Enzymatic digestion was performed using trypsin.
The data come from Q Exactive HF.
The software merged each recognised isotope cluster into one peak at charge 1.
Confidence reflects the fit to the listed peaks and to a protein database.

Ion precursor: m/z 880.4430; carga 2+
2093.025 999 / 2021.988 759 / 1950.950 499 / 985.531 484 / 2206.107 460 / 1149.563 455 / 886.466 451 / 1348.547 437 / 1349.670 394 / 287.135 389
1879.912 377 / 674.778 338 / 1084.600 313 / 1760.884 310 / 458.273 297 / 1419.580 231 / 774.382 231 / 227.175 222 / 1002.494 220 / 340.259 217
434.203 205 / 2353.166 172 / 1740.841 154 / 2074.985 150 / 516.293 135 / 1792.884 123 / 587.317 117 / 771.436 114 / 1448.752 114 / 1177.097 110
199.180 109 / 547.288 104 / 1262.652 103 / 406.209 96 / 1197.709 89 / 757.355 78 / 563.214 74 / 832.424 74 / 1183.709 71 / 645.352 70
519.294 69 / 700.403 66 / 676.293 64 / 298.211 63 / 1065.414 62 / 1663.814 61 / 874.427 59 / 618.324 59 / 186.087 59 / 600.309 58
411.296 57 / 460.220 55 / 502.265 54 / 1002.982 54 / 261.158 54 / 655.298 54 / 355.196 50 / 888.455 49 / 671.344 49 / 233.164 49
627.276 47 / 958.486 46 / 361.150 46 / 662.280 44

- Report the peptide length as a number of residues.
  16 amino acid residues.

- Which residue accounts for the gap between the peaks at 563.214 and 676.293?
  Gap: 113.079 | Match: leucine or isoleucine (L/I) | Residue mass: 113.084

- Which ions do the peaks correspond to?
  m/z 458.273: y(4)
m/z 587.317: y(5) +E
m/z 700.403: y(6) +L
m/z 771.436: y(7) +A
m/z 886.466: y(8) +D
m/z 985.531: y(9) +V
m/z 1084.600: y(10) +V
m/z 563.214: b(5)
m/z 676.293: b(6) +L
m/z 874.427: b(8) +VV
m/z 757.355: b(7)-H2O

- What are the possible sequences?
  * LSDSC[Carbamidomethyl]LVVDALEPSVR (very strong)

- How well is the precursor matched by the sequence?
  Theory gives m/z 880.4484; the error is then -6.1 ppm.

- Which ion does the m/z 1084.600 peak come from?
  The signal at m/z 1084.600 is annotated y(10): the last 10 residues (VVDALEPSVR), charge 1+.